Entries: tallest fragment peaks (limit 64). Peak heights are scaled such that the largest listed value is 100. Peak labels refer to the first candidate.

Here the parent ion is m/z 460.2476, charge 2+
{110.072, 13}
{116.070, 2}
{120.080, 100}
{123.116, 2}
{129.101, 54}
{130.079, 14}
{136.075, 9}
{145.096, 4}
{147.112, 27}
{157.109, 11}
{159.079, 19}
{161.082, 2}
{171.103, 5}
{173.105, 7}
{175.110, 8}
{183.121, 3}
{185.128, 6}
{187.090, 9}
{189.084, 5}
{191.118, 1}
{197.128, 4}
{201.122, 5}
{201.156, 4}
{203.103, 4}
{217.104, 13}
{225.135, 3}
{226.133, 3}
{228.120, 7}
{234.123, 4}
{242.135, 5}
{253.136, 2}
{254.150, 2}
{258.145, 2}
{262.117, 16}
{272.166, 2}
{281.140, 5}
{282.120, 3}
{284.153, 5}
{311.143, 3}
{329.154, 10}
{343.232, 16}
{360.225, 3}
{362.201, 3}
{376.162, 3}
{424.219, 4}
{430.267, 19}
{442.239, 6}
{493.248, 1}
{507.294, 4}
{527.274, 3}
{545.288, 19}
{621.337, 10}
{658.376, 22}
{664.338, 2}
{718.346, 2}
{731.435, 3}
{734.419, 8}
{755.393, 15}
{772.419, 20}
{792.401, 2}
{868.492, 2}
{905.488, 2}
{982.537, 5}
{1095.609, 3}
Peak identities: 120.080: imm(F), 129.101: y1-H2O, 147.112: y1, 197.128: PV internal, 234.123: a2, 262.117: b2, 343.232: y3, 430.267: y4, 527.274: y5-H2O, 545.288: y5, 658.376: y6, 755.393: y7-NH3, 772.419: y7
Sequence: FNIDSPVK (99%)
Monoisotopic mass: 918.4811 Da
Bond coverage: 6 of 7
Observed mass: 918.481 Da

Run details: Proteins were cut into peptides with trypsin.